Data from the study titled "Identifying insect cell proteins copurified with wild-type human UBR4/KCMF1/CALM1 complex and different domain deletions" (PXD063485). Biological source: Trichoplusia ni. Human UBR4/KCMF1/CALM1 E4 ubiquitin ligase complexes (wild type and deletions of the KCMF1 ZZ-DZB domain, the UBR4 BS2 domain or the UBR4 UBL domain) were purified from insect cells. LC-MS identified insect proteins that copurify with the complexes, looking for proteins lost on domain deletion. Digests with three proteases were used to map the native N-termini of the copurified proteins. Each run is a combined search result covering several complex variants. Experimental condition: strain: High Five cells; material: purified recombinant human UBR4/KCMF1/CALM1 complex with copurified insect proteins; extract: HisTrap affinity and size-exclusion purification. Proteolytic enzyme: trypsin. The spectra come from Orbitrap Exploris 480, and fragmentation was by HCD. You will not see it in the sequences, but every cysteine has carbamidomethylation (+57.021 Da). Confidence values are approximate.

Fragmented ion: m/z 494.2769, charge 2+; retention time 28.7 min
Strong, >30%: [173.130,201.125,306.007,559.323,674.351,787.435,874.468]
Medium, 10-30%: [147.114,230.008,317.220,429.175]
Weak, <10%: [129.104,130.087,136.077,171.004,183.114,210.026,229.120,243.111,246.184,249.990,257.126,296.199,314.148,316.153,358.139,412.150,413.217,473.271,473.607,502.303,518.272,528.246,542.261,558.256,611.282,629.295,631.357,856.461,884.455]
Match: ISLDGGQAVK
Conf.: 99%
Other candidates: n/a
Mods: none | Calculated monoisotopic mass: 986.5397 Da | Bonds covered: 8 of 9 | Observed mass: 986.539 Da
Matched peaks:
129.104,y1-H2O
130.087,y1-NH3
147.114,y1
173.130,a2
183.114,b2-H2O
201.125,b2
229.120,internal-LD
243.111,internal-GGQ
246.184,y2
257.126,internal-GQA
296.199,b3-H2O
314.148,internal-GGQA
316.153,internal-SLD
317.220,y3
358.139,internal-DGGQ
502.303,y5
559.323,y6
674.351,y7
787.435,y8
856.461,y9-H2O
874.468,y9